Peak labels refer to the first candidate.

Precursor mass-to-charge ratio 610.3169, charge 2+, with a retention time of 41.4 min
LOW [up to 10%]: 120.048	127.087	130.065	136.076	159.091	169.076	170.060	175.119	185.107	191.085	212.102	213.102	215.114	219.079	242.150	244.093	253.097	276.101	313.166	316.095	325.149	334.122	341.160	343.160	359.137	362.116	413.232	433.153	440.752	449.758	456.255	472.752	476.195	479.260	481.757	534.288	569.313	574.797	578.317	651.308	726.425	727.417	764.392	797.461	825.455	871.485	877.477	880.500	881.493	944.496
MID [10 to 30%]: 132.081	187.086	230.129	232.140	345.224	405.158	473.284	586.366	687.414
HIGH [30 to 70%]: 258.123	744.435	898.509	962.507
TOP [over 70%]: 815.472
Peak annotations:
175.12  y1 +R
232.14  y2 +G
345.22  y3 +L
473.28  y4 +Q
586.37  y5 +L
687.41  y6 +T
744.44  y7 +G
815.47  y8 +A
962.51  y9 +M(+15.99)
481.76  y9++
574.80  y10++ +W
258.12  b2 +AW
405.16  b3 +M(+15.99)
476.20  b4 +A
215.11  y2-NH3
456.26  y4-NH3
726.43  y7-H2O
797.46  y8-H2O
898.51  y9-CH4SO
944.50  y9-H2O
449.76  y9-CH4SO++
472.75  y9-H2O++
341.16  b3-CH4SO
230.13  a2
578.32  precursor-CH4SO++
191.09  M(+15.99)A-CO internal
219.08  M(+15.99)A internal
242.15  LQ internal
276.10  M(+15.99)AG internal
334.12  WM(+15.99) internal
159.09  immonium W
Likeliest peptide: AWM(+15.99)AGTLQLGR, near certain, 99%
Modifications: oxidation on M3; Molecular formula: C53H86N16O15S; Error: +1.1 ppm; Cleavages seen: 10 of 10; From protein: Hyaluronidase-1 (HYAL1, Q12794); Taxon: Homo sapiens

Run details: This one is from Homo sapiens. enzyme=trypsin. Fragmentation by HCD.